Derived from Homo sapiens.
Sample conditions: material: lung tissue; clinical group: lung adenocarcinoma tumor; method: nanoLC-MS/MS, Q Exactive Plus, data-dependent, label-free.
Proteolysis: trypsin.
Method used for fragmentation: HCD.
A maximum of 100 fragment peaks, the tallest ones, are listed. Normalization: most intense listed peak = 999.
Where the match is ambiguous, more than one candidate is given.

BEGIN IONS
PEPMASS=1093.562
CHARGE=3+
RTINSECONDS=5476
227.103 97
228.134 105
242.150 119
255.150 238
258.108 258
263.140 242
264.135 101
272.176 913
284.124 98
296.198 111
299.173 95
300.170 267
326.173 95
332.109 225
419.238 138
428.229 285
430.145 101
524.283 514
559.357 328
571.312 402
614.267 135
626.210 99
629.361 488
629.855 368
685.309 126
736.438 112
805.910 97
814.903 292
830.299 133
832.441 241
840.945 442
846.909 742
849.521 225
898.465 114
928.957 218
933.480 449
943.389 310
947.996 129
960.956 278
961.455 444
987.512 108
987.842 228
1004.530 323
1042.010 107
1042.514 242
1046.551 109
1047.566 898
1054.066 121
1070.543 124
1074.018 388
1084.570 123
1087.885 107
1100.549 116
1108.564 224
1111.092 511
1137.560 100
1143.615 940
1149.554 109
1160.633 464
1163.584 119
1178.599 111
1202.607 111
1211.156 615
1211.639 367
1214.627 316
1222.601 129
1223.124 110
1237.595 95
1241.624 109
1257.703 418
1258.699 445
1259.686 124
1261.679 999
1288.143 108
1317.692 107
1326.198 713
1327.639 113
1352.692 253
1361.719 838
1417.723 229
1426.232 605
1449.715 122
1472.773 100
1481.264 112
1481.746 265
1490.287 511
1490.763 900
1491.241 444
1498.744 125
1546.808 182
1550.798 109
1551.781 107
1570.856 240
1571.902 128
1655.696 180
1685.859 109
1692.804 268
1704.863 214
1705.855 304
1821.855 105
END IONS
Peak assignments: 272.176 is a2+; 299.173 is int NAL; 300.170 is b2+; 428.229 is b3+; 559.357 is y5+; 832.441 is y15-NH3++; 840.945 is y15++; 898.465 is y16++; 947.996 is y17++; 1004.530 is y18++; 1054.066 is y19++; 1087.885 is p-NH3+++; 1111.092 is y20++; 1160.633 is y21++; 1211.156 is y22++; 1211.639 is y11-H2O+; 1261.679 is y23++; 1317.692 is y24-NH3++; 1326.198 is y24++; 1352.692 is y25-H2O++; 1361.719 is y25++; 1417.723 is y26-NH3++; 1426.232 is y26++; 1481.264 is y27-H2O++; 1481.746 is y27-NH3++; 1490.287 is y27++; 1546.808 is y28++
Plausible peptides:
1) WIQEAETTVNVLVDASHRENALQDSILAR - very strong
Mods: none | Chemical formula: C141H228N42O48 | Organism: Homo sapiens